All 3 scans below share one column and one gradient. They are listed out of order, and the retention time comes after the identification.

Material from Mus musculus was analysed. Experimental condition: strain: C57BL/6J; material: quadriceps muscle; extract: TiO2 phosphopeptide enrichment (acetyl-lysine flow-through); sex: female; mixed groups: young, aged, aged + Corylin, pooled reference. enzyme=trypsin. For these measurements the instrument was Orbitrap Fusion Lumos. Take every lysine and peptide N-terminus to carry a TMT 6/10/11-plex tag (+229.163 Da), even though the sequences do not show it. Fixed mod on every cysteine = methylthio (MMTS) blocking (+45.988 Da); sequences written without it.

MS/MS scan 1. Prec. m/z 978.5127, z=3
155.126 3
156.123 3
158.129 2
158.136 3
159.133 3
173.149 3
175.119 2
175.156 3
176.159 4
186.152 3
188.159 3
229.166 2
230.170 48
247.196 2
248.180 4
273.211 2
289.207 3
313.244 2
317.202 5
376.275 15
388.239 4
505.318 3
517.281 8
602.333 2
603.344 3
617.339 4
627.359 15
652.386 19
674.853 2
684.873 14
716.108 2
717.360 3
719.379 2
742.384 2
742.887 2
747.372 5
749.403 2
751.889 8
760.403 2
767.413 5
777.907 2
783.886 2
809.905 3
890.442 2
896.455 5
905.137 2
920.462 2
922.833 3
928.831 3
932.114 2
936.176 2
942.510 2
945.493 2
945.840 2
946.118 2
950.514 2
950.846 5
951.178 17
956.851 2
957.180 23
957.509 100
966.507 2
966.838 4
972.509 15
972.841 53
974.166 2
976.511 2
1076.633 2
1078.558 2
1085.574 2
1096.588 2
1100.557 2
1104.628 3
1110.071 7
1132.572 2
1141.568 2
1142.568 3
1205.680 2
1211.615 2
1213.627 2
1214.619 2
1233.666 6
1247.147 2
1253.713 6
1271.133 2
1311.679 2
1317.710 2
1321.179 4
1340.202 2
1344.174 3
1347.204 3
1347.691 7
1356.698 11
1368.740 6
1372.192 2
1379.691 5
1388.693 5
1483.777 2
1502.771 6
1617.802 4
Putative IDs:
- SAETEKEMANMKEDFEK (confident, 99%)
Peak assignments:
| m/z | ion |
|---|---|
| 376.28 | y1 |
| 505.32 | y2 |
| 652.39 | y3 |
| 767.41 | y4 |
| 896.46 | y5 |
| 1253.71 | y6 |
| 627.36 | y6 2+ |
| 317.20 | b1 |
| 388.24 | b2 |
| 517.28 | b3 |
| 747.37 | b5 |
| 1104.63 | b6 |
| 1233.67 | b7 |
| 617.34 | b7 2+ |
| 749.40 | y4-H2O |
| 1085.57 | y12-NH3 2+ |
| 1347.69 | b8-NH3 |
| 1132.57 | b14-H2O 2+ |
| 1271.13 | b16-NH3 2+ |
| 289.21 | a1 |
| 719.38 | a5 |
| 1076.63 | a6 |
| 1205.68 | a7 |
| 972.51 | prec-H2O 3+ |
| 972.84 | prec-NH3 3+ |
| 602.33 | internal KED |
| 603.34 | internal NMK |
| 230.17 | intact tag |
RT (min): 37.0

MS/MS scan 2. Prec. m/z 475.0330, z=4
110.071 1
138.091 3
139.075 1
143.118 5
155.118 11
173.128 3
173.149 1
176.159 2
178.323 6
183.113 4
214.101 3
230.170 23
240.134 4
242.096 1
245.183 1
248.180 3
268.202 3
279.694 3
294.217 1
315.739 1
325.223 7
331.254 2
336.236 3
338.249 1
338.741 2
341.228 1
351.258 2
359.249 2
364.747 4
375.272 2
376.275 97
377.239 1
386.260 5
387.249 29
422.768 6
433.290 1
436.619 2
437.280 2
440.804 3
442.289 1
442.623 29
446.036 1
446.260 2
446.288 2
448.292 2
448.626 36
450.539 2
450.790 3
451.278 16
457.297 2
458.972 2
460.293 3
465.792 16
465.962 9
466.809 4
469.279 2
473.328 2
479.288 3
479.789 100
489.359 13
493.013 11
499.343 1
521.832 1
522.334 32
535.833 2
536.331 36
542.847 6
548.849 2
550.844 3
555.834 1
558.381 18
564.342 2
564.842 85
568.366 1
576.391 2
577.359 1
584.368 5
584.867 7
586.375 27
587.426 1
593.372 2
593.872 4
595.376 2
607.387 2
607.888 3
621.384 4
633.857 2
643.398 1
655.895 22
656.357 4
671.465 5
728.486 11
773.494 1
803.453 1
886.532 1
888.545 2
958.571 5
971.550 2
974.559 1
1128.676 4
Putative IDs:
- KADAGGLGIS[+79.9663]IK (confident, 99%)
Peak assignments:
| m/z | ion |
|---|---|
| 376.28 | y1 |
| 489.36 | y2 |
| 245.18 | y2 2+ |
| 656.36 | y3 |
| 587.43 | b1 |
| 294.22 | b1 2+ |
| 773.49 | b3 |
| 387.25 | b3 2+ |
| 422.77 | b4 2+ |
| 451.28 | b5 2+ |
| 958.57 | b6 |
| 479.79 | b6 2+ |
| 536.33 | b7 2+ |
| 1128.68 | b8 |
| 564.84 | b8 2+ |
| 621.38 | b9 2+ |
| 359.25 | y1-NH3 |
| 558.38 | y3-H3PO4 |
| 279.69 | y3-H3PO4 2+ |
| 671.47 | y4-H3PO4 |
| 336.24 | y4-H3PO4 2+ |
| 728.49 | y5-H3PO4 |
| 364.75 | y5-H3PO4 2+ |
| 555.83 | b8-H2O 2+ |
| 655.90 | b10-H3PO4 2+ |
| 450.54 | prec-H3PO4 4+ |
| 230.17 | intact tag |
| 450.79 | prec-H3PO4 4+ M+1 |
RT (min): 54.2

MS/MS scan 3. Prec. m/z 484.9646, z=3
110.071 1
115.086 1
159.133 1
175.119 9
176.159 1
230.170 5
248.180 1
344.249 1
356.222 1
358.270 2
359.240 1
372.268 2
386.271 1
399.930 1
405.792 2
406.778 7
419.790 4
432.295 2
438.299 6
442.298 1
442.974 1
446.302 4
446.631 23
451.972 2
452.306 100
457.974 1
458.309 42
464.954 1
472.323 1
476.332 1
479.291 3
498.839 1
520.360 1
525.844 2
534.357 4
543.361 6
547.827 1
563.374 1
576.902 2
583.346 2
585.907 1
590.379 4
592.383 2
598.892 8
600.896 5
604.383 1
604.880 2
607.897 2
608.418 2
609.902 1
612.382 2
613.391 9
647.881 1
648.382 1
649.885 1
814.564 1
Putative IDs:
- RKS[+79.9663]ALALR (confident, 99%)
Peak assignments:
| m/z | ion |
|---|---|
| 175.12 | y1 |
| 359.24 | y3 |
| 472.32 | y4 |
| 543.36 | y5 |
| 386.27 | b1 |
| 372.27 | b2 2+ |
| 547.83 | b5 2+ |
| 583.35 | b6 2+ |
| 612.38 | y6-H3PO4 |
| 406.78 | b3-H3PO4 2+ |
| 442.30 | b4-H3PO4 2+ |
| 498.84 | b5-H3PO4 2+ |
| 534.36 | b6-H3PO4 2+ |
| 452.31 | prec-H3PO4 3+ |
| 479.29 | prec-NH3 3+ |
| 230.17 | intact tag |
RT (min): 31.2